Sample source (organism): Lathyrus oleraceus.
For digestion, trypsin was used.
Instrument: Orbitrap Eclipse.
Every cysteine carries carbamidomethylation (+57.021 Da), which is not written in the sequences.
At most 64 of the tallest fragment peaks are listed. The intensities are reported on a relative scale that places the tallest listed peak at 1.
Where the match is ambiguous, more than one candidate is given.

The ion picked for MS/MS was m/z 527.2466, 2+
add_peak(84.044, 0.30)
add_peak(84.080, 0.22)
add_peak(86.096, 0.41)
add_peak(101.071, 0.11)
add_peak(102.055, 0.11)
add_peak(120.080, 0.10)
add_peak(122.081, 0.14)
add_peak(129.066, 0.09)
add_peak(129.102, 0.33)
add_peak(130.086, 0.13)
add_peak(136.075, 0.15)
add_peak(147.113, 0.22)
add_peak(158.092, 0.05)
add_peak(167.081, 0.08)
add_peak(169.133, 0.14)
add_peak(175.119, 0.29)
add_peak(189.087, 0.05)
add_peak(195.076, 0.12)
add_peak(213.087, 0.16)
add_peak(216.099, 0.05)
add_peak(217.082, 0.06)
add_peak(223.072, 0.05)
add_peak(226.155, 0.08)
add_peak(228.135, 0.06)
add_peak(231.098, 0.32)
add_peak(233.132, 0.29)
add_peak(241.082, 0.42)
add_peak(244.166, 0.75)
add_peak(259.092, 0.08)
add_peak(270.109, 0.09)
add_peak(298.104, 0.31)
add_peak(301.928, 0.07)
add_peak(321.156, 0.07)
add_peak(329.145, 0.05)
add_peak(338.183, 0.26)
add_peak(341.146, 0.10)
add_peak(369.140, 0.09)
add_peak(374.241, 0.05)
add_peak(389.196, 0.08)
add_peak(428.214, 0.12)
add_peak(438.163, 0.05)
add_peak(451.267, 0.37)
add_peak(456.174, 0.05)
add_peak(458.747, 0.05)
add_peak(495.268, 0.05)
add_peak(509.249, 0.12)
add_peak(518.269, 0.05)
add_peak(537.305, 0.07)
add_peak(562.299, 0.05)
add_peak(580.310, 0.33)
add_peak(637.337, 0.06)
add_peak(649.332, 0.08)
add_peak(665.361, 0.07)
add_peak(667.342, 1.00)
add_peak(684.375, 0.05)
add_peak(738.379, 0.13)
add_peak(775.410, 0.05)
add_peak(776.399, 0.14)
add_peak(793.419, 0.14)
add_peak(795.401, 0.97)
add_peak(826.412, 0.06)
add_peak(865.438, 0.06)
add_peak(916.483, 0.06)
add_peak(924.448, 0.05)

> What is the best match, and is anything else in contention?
{"EEGASELYR": "confident, 99%"}

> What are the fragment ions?
667.342: y(5), 795.401: y(7), 241.082: b(2)-H2O, 86.096: Imm-L/I, 451.267: y(3), 580.310: y(4), 231.098: a(2), 298.104: b(3)-H2O, 84.044: Imm-E-H2O, 175.119: y(1), 338.183: y(2), 136.075: Imm-Y, 738.379: y(6), 101.071: GA-CO internal, 102.055: a(1), 369.140: b(4)-H2O, 129.066: GA internal, 389.196: y(7)-H2O²⁺, 259.092: b(2), 649.332: y(5)-H2O, 321.156: y(2)-NH3, 217.082: SE internal, 216.099: GAS internal, 456.174: b(5)-H2O, 158.092: y(1)-NH3, 924.448: y(8), 189.087: SE-CO internal, 562.299: y(4)-H2O
Another precursor seems to contribute: M[Oxidation]IQQYNIK [z=2] - 147.113: y(1), 374.241: y(3), 537.305: y(4), 665.361: y(5), 793.419: y(6)